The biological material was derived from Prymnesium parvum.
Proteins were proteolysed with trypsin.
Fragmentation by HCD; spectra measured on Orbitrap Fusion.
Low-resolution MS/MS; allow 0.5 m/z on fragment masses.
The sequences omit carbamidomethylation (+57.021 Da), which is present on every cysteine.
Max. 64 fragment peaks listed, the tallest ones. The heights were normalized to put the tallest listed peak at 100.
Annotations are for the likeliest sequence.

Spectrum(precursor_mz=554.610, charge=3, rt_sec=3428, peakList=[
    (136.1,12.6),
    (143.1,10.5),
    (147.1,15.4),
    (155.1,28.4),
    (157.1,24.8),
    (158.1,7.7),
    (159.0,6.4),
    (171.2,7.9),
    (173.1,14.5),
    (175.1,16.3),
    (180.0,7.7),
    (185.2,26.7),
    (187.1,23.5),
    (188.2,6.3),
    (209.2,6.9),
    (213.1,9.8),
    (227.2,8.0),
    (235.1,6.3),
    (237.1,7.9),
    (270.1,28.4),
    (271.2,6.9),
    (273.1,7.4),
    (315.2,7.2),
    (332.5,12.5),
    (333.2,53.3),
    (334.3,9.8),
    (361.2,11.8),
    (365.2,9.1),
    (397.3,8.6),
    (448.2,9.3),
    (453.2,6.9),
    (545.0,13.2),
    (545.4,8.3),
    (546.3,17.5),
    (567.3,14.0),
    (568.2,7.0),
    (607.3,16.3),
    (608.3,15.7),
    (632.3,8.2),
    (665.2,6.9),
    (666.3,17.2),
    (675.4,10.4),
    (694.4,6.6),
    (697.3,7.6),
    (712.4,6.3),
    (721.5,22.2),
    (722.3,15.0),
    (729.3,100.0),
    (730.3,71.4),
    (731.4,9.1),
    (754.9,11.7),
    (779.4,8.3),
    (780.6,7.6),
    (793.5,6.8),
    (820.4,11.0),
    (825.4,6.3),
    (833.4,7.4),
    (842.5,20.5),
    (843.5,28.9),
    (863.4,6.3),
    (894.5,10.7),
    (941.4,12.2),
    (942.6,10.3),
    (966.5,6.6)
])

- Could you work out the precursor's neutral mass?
  Applying (m/z − 1.00728) × 3 yields 1660.808 Da.

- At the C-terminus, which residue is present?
  That is arginine (R).

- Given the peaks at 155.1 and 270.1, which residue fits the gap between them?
  The separation is 115.0, consistent with aspartate (D) at residue mass 115.0.

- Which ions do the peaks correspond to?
  155.1,b(2)
157.1,y(1)-H2O
175.1,y(1)
270.1,b(3)
273.1,y(5)++
315.2,y(3)-H2O
333.2,y(3)
361.2,b(8)++
365.2,y(7)++
448.2,y(4)
453.2,b(6)-H2O
545.0,y(5)
632.3,y(6)
665.2,b(14)++
721.5,b(8)
729.3,y(7)
820.4,b(9)
825.4,y(8)-NH3
842.5,y(8)
941.4,y(9)

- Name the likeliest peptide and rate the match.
  GPDGSGIHVIPSPDGTR
Assignment confidence: 99%

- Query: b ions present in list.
  b2, b3, b8, b9 and b14.